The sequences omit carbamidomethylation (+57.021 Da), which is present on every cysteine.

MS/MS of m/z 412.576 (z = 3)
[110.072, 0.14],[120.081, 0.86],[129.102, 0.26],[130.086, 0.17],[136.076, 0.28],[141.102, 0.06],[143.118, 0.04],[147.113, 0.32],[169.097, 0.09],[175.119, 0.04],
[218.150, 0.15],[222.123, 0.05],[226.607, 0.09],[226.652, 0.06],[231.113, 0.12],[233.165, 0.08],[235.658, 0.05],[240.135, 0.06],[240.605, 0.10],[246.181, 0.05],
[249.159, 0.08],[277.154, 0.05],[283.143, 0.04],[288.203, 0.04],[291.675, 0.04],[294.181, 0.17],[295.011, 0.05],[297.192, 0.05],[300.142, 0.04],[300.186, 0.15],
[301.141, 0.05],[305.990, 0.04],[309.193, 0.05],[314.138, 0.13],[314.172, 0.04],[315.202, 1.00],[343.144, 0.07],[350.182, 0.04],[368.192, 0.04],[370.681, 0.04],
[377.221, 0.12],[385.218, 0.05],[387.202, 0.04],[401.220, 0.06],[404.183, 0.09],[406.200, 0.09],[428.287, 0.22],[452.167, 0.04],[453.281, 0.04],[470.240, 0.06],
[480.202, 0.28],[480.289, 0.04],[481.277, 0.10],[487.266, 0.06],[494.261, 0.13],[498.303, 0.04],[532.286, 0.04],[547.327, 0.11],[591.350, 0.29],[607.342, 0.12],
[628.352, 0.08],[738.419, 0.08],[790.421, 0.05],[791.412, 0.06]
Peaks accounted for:
m/z 147.113: y1
m/z 218.150: y2
m/z 315.202: y3
m/z 428.287: y4
m/z 591.350: y5
m/z 738.419: y6
m/z 385.218: b3
m/z 498.303: b4
m/z 129.102: y1-H2O
m/z 130.086: y1-NH3
m/z 297.192: y3-H2O
m/z 240.135: b2-NH3
m/z 120.081: b2-H2O++
m/z 368.192: b3-NH3
m/z 480.289: b4-H2O
m/z 481.277: b4-NH3
m/z 790.421: b6-H2O
m/z 791.412: b6-NH3
m/z 141.102: int(PA-CO)
m/z 169.097: int(PA)
m/z 249.159: int(YL-CO)
m/z 277.154: int(YL)
m/z 136.076: imm(Y)
Likeliest peptide: QKQLFYLPAK
Est. probability: 0.99
Mods: none
Monoisotopic mass: 1234.7074 Da
Share of listed intensity explained: 58%
From protein: Mortality factor 4-like protein 1 (MORF4L1, Q9UBU8)
Position in protein: 217-226
Residues whose order the peaks leave open: Q1-Q3

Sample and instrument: Organism: Homo sapiens. The protease here was trypsin. Tandem mass spectra were obtained by HCD.